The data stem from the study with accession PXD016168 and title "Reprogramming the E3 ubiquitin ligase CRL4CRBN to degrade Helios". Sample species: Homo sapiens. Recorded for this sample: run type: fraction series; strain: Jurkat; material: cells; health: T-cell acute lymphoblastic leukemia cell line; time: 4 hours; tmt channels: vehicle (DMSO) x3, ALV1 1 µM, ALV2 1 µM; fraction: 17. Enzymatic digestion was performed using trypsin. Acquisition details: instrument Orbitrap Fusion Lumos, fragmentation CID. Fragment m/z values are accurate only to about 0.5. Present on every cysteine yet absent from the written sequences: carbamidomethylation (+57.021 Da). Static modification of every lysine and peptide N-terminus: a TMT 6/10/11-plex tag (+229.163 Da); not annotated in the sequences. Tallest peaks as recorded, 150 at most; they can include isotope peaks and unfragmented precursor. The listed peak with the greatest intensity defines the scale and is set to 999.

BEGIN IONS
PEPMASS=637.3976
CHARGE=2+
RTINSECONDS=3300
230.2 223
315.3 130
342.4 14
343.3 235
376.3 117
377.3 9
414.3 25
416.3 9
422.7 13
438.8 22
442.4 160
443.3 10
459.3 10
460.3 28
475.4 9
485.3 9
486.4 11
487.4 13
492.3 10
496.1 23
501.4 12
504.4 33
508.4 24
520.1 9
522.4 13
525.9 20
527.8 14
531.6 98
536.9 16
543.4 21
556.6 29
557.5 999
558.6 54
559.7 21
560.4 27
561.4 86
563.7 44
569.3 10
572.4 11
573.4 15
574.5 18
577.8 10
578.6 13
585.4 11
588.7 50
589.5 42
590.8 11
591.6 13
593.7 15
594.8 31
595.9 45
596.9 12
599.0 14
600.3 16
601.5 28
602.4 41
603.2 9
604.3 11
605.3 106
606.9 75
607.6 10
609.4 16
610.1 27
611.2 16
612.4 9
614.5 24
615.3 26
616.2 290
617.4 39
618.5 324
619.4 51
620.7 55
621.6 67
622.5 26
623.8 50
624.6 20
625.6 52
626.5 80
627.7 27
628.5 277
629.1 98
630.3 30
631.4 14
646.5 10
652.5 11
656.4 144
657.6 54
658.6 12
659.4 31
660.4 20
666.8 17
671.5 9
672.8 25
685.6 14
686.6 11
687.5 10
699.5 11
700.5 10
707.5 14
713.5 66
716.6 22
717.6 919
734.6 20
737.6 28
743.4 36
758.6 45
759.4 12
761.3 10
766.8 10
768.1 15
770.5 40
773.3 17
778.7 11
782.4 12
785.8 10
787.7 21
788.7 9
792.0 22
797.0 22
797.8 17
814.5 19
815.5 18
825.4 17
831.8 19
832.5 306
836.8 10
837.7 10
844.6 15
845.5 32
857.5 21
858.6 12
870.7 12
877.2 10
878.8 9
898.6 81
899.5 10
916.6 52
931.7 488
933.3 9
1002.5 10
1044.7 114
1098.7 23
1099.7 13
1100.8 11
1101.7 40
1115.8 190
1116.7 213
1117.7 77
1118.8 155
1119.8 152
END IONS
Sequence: IVDVGGQK (0.99)
Mods: only the fixed ones
Theoretical neutral mass: 1272.7807 Da
Error: -0.1 ppm
Share of listed intensity explained: 53%
Source protein: Guanine nucleotide-binding protein subunit alpha-15 (GNA15, P30679)
Protein positions: 206-213
Measured neutral mass: 1272.781 Da
Stretches of unproven order: none
Labelled peaks: 376.3 y1 | 504.4 y2 | 561.4 y3 | 618.5 y4 | 717.6 y5 | 832.5 y6 | 931.7 y7 | 343.3 b1 | 442.4 b2 | 557.5 b3 | 656.4 b4 | 713.5 b5 | 770.5 b6 | 898.6 b7 | 543.4 y3-H2O | 601.5 y4-NH3 | 315.3 a1 | 628.5 precursor-H2O(2+) | 377.3 y1+i | 443.3 b2+i | 558.6 b3+i | 619.4 y4+i | 657.6 b4+i | 899.5 b7+i